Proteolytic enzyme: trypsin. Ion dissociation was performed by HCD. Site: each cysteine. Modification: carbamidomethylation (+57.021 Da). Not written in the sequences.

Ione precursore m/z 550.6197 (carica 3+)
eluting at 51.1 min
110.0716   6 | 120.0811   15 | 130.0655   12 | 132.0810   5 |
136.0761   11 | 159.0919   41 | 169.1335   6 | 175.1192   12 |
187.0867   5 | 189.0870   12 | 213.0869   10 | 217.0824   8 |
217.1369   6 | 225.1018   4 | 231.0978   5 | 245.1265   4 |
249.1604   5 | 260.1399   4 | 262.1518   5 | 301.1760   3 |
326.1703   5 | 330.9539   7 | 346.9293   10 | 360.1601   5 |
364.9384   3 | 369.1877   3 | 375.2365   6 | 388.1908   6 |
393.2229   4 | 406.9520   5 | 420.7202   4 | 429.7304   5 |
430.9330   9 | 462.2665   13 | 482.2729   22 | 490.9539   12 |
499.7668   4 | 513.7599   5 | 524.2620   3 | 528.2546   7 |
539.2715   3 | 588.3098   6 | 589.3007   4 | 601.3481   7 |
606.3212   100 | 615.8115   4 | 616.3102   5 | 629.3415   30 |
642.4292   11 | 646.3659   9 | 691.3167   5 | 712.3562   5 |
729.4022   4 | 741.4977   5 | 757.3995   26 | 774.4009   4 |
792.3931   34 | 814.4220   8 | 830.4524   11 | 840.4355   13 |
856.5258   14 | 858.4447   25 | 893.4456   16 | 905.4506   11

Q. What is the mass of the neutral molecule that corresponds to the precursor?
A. 1648.837 Da, i.e. (m/z − 1.00728) × 3.

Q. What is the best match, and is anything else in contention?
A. [Gln->pyro-Glu]-QRTLFQTWGSSISR (prob. 99%)

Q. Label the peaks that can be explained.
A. 606.32 y6, 159.09 immonium W, 792.39 y7, 629.34 b5, 757.40 b6, 858.44 b7, 482.27 b4, 893.45 y8, 120.08 immonium F, 462.27 y4, 840.44 b7-H2O, 175.12 y1, 830.45 a7, 601.35 a5, 388.19 y7-NH3²⁺, 375.24 y3, 588.31 y6-H2O, 262.15 y2, 513.76 b8-H2O²⁺, 429.73 b7²⁺, 774.40 y7-H2O, 729.40 a6, 420.72 b7-H2O²⁺, 245.13 y2-NH3, 589.30 y6-NH3, 369.19 b3

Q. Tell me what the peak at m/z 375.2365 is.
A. The peak at m/z 375.2365 is y3: the last 3 residues (ISR), charge 1+.

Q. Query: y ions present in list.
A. y1, y2, y3, y4, y6, y7 and y8.

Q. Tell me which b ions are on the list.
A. b3, b4, b5, b6 and b7.

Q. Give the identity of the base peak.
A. The signal at m/z 606.3212 is annotated y6: the last 6 residues (GSSISR), charge 1+.